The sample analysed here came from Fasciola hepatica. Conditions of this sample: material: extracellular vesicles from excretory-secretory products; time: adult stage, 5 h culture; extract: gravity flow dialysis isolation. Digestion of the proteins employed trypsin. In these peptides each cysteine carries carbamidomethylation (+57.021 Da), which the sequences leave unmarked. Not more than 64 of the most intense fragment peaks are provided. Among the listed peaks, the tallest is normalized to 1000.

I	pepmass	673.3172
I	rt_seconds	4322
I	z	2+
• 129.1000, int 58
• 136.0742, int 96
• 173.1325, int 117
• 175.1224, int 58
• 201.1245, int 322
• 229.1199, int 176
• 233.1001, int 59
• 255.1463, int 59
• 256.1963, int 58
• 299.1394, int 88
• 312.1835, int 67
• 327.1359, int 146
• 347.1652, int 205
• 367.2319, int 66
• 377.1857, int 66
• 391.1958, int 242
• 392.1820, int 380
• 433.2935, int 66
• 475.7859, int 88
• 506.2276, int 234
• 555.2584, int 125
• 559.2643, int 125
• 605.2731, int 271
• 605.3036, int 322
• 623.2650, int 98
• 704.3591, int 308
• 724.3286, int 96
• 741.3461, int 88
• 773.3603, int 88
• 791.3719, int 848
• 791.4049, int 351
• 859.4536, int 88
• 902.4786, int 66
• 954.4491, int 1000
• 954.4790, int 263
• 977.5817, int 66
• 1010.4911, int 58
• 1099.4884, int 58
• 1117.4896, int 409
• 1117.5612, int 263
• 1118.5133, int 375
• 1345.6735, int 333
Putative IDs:
1. DIYYSVVDSER	99%
Modified residues: none
Molecular formula: C59H88N14O22
Calculated monoisotopic mass: 1344.6198 Da
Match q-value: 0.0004
Residues the ladder does not order: D1-I2, S9-E10
Identified fragments: imm Y at 136.0742, y_1 at 175.1224, a_2 at 201.1245, b_2 at 229.1199, int YY-CO at 299.1394, int YY at 327.1359, y_3 at 391.1958, b_3 at 392.1820, y_4 at 506.2276, b_4 at 555.2584, y_9^2 at 559.2643, y_5 at 605.3036, y_6 at 704.3591, b_6 at 741.3461, y_7 at 791.4049, y_8 at 954.4491, y_9-H2O at 1099.4884